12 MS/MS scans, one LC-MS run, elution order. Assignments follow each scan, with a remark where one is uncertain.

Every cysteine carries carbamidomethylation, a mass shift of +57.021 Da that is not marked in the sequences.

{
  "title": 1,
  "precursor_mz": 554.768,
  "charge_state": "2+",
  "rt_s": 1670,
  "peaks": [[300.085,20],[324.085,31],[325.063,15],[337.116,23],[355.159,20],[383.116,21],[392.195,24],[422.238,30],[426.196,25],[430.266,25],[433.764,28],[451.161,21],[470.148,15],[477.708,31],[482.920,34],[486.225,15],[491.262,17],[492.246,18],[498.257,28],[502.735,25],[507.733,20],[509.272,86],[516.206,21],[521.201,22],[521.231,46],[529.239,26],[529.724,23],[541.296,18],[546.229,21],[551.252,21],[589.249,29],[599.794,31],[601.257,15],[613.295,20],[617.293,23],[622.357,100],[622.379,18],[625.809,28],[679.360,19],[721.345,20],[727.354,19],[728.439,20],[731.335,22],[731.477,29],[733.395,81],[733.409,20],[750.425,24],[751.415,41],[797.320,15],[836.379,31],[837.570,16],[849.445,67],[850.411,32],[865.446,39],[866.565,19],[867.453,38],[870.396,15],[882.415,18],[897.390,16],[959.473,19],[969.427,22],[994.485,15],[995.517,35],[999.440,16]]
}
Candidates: {"NEDQLSQFK": "high, 99%"}
Neutral mass: 1107.521 Da
Ions assigned: 422.24 (y3), 470.15 (b4-NH3), 491.26 (y4-H2O), 492.25 (y4-NH3), 509.27 (y4), 622.36 (y5), 733.40 (y6-NH3), 750.43 (y6), 865.45 (y7), 994.49 (y8)

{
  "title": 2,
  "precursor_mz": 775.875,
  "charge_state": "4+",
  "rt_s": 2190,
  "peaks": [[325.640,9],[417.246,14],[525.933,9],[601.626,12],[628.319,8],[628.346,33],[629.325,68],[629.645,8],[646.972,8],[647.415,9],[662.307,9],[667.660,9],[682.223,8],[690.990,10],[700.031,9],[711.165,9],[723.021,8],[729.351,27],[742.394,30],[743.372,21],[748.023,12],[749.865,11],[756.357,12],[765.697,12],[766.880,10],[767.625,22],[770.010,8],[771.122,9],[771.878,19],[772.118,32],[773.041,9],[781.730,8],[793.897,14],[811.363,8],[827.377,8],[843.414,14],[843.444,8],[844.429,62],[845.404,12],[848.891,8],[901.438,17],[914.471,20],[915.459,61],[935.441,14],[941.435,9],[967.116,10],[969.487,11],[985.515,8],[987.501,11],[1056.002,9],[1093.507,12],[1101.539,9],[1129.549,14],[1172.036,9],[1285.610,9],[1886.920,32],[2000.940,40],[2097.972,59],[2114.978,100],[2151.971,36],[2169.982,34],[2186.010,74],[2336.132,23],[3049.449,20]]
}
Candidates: {"TTAQIHTNYRDGLDVNSNNAATNPNGVNK as its M+1 isotope": "fairly high, 90%"}
Neutral mass: 3099.471 Da (M+1 peak)
Ions assigned: 417.25 (y4), 628.35 (y6), 629.65 (b17+++), 667.66 (b18+++), 729.35 (b20+++), 742.39 (y7), 771.12 (p-H2O++++), 793.90 (b14++), 843.41 (b15++), 843.44 (y8), 914.47 (y9), 935.44 (b17-NH3++), 985.52 (y10), 1093.51 (b20++), 1886.92 (b17), 2000.94 (b18), 2097.97 (b19-NH3), 2114.98 (b19), 2186.01 (b20)

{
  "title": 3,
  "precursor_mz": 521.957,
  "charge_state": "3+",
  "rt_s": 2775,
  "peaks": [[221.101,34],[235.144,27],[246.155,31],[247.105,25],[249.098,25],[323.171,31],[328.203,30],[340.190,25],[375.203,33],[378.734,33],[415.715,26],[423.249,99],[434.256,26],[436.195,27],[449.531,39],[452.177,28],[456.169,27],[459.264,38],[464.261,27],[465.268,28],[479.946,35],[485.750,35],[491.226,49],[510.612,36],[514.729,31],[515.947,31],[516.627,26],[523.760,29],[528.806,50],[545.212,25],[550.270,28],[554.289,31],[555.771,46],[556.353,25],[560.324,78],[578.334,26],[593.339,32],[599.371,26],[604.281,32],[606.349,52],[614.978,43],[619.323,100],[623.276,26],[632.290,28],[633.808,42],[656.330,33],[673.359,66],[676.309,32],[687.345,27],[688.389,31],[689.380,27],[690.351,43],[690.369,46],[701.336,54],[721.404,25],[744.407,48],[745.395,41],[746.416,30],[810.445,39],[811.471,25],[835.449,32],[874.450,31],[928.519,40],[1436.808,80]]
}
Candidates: {"QHIEKAIANALEAR": "high, 99%"}
Neutral mass: 1562.849 Da
Ions assigned: 246.16 (y2), 249.10 (b2-NH3), 375.20 (y3), 491.23 (b4-NH3), 515.95 (p-H2O+++), 528.81 (y10++), 593.34 (y11++), 619.32 (b5-NH3), 656.33 (y6-NH3), 673.36 (y6), 689.38 (b6-H2O), 690.35 (b6-NH3), 744.41 (y7), 928.52 (y9)

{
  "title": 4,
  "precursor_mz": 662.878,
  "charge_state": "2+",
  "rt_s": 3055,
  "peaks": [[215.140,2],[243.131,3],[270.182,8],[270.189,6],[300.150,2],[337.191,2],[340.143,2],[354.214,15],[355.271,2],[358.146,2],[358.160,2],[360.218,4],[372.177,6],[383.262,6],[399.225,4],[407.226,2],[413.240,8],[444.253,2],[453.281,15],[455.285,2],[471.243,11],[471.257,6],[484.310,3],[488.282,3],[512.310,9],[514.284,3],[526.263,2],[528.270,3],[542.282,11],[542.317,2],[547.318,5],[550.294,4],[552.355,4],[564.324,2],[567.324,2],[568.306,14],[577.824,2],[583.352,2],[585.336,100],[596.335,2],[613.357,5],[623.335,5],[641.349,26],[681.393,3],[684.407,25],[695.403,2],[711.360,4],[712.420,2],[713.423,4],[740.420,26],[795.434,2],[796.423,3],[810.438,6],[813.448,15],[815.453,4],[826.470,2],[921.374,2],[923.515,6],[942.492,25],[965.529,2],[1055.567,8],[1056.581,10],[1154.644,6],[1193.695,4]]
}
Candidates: {"VAVLEEVPQKVN": "high, 99%"}
Species: Flavobacterium johnsoniae; Neutral mass: 1323.741 Da
Ions assigned: 270.18 (b3), 354.21 (int. PQK), 355.27 (a4), 358.16 (int. EEV), 360.22 (y3), 372.18 (int. LEE), 383.26 (b4), 407.23 (y7++), 413.24 (int. AVLE), 453.28 (int. VPQK), 471.24 (int. VLEE), 471.26 (y4-NH3), 484.31 (a5), 488.28 (y4), 512.31 (b5), 547.32 (b10++), 568.31 (y5-NH3), 577.82 (y10++), 585.34 (y5), 613.36 (a6), 623.34 (b6-H2O), 641.35 (b6), 684.41 (y6), 712.42 (a7), 740.42 (b7), 795.43 (y7-H2O), 796.42 (y7-NH3), 813.45 (y7), 942.49 (y8), 965.53 (b9), 1055.57 (y9), 1154.64 (y10)

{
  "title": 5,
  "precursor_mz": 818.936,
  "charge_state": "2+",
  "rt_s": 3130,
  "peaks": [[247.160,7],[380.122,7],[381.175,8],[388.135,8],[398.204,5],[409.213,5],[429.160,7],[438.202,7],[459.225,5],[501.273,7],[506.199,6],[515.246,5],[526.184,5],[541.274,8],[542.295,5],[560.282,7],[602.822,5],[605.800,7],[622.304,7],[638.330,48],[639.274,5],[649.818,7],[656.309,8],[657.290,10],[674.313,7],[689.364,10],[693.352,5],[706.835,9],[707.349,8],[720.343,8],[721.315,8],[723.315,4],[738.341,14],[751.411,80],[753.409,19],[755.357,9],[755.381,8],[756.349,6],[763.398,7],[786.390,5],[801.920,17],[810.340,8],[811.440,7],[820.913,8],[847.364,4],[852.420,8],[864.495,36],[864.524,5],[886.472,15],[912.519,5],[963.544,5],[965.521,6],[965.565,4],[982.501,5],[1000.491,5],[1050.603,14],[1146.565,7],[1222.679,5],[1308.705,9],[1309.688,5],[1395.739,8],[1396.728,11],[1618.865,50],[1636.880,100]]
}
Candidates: {"QISSGNSVIIGTAYAR": "high, 99%"}
Species: Flavobacterium johnsoniae; Neutral mass: 1635.857 Da
Ions assigned: 398.20 (b4-H2O), 409.21 (y3), 602.82 (y12-NH3++), 638.33 (y6), 656.31 (b7-H2O), 657.29 (b7-NH3), 674.31 (b7), 689.36 (y14-H2O++), 751.41 (y7), 755.36 (b8-H2O), 756.35 (b8-NH3), 864.50 (y8), 886.47 (b9), 963.54 (y9), 982.50 (b10-NH3), 1050.60 (y10), 1308.71 (y13), 1395.74 (y14), 1636.88 (p)

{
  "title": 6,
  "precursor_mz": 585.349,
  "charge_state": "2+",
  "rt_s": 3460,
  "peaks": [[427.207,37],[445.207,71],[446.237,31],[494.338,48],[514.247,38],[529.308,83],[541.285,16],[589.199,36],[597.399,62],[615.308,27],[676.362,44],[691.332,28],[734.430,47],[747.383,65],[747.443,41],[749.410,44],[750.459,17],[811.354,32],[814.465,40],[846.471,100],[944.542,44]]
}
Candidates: {"LPIVALTGSNGK": "low, 60%"}
Neutral mass: 1168.683 Da
Ions assigned: 445.21 (y5-NH3), 494.34 (b5), 676.36 (y7), 846.47 (y9)

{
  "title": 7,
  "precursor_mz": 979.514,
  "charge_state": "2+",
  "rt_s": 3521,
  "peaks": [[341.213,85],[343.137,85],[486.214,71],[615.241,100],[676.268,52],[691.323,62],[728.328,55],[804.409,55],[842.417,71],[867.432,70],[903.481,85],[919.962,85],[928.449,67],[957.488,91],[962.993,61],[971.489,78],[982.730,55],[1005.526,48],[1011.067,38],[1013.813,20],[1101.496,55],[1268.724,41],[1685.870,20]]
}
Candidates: {"LINNNGSQITVLDASGDVK": "low, 60%"}
Neutral mass: 1957.013 Da
Ions assigned: 341.21 (b3), 691.32 (y7), 804.41 (y8), 903.48 (y9)

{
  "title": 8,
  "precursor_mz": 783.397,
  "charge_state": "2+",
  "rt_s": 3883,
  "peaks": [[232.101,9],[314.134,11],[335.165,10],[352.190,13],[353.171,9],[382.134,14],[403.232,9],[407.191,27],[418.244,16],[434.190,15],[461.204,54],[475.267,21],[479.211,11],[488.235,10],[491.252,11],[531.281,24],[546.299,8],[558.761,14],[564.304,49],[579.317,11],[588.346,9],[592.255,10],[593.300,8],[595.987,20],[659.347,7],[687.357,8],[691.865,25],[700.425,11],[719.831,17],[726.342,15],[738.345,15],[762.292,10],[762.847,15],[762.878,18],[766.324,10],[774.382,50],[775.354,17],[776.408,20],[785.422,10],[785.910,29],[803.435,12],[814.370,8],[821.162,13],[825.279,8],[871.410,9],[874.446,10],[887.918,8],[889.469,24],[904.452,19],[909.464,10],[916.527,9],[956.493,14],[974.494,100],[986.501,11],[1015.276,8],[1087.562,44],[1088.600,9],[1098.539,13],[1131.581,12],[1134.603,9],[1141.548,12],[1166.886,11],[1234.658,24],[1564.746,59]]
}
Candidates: {"TETFISLDQQIDR": "high, 99%"}
Neutral mass: 1564.779 Da
Ions assigned: 314.13 (b3-H2O), 403.23 (y3), 461.20 (b4-H2O), 479.21 (b4), 491.25 (int. ETFI), 531.28 (y4), 659.35 (y5), 774.38 (y6), 956.49 (y8-H2O), 974.49 (y8), 1087.56 (y9), 1234.66 (y10)

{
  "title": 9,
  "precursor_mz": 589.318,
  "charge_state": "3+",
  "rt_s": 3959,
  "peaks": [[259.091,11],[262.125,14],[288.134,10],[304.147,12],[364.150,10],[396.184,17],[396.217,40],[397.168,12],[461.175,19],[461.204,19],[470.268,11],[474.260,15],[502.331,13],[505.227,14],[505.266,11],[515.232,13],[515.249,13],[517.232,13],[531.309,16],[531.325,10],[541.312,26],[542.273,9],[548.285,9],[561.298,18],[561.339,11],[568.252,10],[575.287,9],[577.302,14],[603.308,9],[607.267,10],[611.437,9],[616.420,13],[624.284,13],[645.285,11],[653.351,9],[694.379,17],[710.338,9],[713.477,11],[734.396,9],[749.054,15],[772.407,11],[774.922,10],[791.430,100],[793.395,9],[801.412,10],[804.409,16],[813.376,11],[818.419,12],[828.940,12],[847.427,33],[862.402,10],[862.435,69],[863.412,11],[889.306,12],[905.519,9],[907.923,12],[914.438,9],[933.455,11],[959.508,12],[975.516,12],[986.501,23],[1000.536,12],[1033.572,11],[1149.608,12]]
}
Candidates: {"AKGFTVEEIPYAEIAK": "fairly high, 90%"}
Species: Flavobacterium johnsoniae; Neutral mass: 1764.932 Da
Ions assigned: 364.15 (int. YAE), 396.22 (y7++), 461.20 (int. PYAE), 531.31 (y5), 694.38 (y6), 791.43 (y7), 801.41 (b15-H2O++), 862.44 (b8), 975.52 (b9), 1033.57 (y9)

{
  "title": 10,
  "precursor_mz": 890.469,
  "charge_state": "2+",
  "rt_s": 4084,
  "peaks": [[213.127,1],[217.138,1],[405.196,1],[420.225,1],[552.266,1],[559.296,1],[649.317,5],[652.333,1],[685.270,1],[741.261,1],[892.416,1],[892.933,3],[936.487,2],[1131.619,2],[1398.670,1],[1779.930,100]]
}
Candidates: {"RAELIGSYQLPFEEK": "low, 60%"}
Neutral mass: 1778.923 Da
Ions assigned: 405.20 (y3), 552.27 (y4), 649.32 (y5), 1131.62 (b10), 1779.93 (p)

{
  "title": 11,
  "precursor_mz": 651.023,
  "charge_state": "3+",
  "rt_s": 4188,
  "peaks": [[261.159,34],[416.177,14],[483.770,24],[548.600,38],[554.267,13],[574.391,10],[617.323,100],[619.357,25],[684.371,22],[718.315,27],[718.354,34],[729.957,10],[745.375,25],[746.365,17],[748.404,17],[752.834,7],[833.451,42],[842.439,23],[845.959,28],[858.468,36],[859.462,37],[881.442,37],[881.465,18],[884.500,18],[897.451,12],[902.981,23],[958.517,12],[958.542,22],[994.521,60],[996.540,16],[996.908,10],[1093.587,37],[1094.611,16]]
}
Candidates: {"IFVDKDYLVIQNDLQK": "fairly high, 90%"}
Species: Flavobacterium johnsoniae; Neutral mass: 1950.047 Da
Ions assigned: 261.16 (b2), 617.32 (y5), 745.38 (y6), 845.96 (y14++), 858.47 (y7), 881.44 (b7), 902.98 (b15++), 994.52 (b8), 1093.59 (b9)

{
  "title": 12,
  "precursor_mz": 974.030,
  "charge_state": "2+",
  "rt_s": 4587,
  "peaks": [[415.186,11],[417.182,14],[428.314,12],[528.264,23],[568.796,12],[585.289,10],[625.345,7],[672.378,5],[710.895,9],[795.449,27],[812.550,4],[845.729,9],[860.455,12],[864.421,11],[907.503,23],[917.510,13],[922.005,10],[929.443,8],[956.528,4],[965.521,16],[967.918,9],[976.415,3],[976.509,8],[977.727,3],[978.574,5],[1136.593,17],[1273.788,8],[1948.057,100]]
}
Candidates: {"DIEGIGIIYLDDKDIVR": "fairly high, 90%"}
Species: Flavobacterium johnsoniae; Neutral mass: 1946.045 Da
Ions assigned: 415.19 (b4), 528.26 (b5), 568.80 (y9++), 585.29 (b6), 625.35 (y10++), 795.45 (y14++), 860.46 (y7), 907.50 (y16-H2O++), 956.53 (b9-H2O), 965.52 (p-NH3++), 1136.59 (y9)

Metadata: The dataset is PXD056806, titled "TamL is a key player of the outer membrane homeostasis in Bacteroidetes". Sample from Flavobacterium johnsoniae. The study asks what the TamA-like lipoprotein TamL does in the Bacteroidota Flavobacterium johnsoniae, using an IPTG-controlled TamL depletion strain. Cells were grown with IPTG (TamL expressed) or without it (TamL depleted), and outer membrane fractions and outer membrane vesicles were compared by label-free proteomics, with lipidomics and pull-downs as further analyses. Sample conditions: medium: CYE medium. Peptides were produced with trypsin as the protease. For these measurements the instrument was timsTOF Pro.